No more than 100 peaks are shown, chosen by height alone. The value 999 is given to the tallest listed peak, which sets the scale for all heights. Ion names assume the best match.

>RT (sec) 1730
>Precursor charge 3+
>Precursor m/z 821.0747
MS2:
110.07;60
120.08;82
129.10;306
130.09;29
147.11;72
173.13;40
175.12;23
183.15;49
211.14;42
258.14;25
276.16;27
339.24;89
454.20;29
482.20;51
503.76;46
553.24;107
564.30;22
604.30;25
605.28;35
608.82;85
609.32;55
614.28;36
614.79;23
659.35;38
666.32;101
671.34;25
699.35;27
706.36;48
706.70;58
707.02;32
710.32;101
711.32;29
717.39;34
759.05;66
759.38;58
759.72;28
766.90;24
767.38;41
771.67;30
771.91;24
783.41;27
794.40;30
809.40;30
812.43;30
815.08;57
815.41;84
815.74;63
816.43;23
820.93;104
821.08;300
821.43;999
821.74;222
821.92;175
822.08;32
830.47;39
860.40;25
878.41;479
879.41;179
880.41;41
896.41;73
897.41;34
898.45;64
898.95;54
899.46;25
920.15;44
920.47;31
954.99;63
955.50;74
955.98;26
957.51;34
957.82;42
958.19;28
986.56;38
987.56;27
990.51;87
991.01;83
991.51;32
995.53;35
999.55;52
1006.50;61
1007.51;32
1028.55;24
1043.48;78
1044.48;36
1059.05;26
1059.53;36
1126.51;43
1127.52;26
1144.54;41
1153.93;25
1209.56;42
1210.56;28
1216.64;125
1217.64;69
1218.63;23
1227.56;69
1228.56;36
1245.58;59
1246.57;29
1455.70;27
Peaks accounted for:
- y1 +K, 147.11
- y2 +E, 276.16
- y6, 710.32
- y8 +PA, 878.41
- y9 +K, 1006.50
- y9(2+), 503.76
- y11 +PL, 1216.64
- y11(2+), 608.82
- y12(2+) +T, 659.35
- y14(2+) +FT, 783.41
- y16(2+) +TE, 898.45
- y17(2+) +I, 954.99
- y18(2+) +A, 990.51
- y19(2+) +H, 1059.05
- y21(3+) +GT, 759.05
- b5, 482.20
- b6 +A, 553.24
- b7 +I, 666.32
- b8 +T, 767.38
- b9 +E, 896.41
- b10 +F, 1043.48
- b11 +T, 1144.54
- b12 +T, 1245.58
- b14 +PL, 1455.70
- y1-H2O, 129.10
- y1-NH3, 130.09
- y2-H2O, 258.14
- y8-H2O, 860.40
- b11-H2O, 1126.51
- b12-H2O, 1227.56
- b12-H2O(2+), 614.28
- a5, 454.20
- parent-H2O(3+), 815.08
- parent(3+), 821.08
- PL-CO internal, 183.15
- PL internal, 211.14
- PLK internal, 339.24
- imm(H), 110.07
- imm(F), 120.08
- y11(2+) iso1, 609.32
- b12-H2O(2+) iso1, 614.79
- y6 iso1, 711.32
- y21(3+) iso1, 759.38
- y21(3+) iso2, 759.72
- y8 iso1, 879.41
- y8 iso2, 880.41
- b9 iso1, 897.41
- y16(2+) iso1, 898.95
- y16(2+) iso2, 899.46
- y17(2+) iso1, 955.50
- y18(2+) iso1, 991.01
- y18(2+) iso2, 991.51
- y9 iso1, 1007.51
- b10 iso1, 1044.48
- b11-H2O iso1, 1127.52
- y11 iso1, 1217.64
- y11 iso2, 1218.63
- b12-H2O iso1, 1228.56
ID: ADGTHAITEFTTPLKPAPCSFEK [99%]
Elemental formula: C110H169N27O35S | Backbone bonds with an ion: 15 of 22 | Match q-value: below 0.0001 | Taxon: Akkermansia muciniphila | Order not shown by the fragments: A1-D2, G3-T4, P13-L14, P16-A17, P18-F21
Looks chimeric with: AAAHLPRVDAIGGSSAGVIINSEVR, charge 3, m/z 820.78; its peaks: y1 175.12, y5 604.30, y6 717.39, y7 830.47, y9 986.56

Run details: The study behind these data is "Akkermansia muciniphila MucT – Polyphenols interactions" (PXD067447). The material is from Akkermansia muciniphila ATCC BAA-835. Sample conditions: strain: MucT (ATCC BAA-835); material: cells; medium: basal medium; treatment: vehicle control; time: 21 h. Proteins were digested with trypsin. MS/MS on Orbitrap Exploris 480, fragmentation by HCD.